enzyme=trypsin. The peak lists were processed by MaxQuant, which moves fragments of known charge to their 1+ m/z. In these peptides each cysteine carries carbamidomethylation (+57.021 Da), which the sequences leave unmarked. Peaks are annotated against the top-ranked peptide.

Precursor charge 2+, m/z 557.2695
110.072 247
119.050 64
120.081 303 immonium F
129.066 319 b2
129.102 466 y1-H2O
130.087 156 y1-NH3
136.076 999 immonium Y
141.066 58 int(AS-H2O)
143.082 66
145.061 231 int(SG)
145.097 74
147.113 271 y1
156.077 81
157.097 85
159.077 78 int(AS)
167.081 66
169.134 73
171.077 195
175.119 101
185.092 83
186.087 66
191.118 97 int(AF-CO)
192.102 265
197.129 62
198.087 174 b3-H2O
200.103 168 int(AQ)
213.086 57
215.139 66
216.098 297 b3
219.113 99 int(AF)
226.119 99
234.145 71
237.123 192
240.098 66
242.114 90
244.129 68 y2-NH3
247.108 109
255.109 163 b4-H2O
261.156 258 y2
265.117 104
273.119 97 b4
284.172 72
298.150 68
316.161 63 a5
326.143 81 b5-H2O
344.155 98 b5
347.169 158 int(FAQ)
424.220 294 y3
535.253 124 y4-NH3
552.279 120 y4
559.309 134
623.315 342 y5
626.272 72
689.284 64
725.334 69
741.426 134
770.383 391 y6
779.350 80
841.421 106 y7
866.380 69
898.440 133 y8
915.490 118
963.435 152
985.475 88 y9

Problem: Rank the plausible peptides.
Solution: {"GASGAFAQYNK": "99%"}

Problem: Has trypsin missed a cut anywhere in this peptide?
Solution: There are none.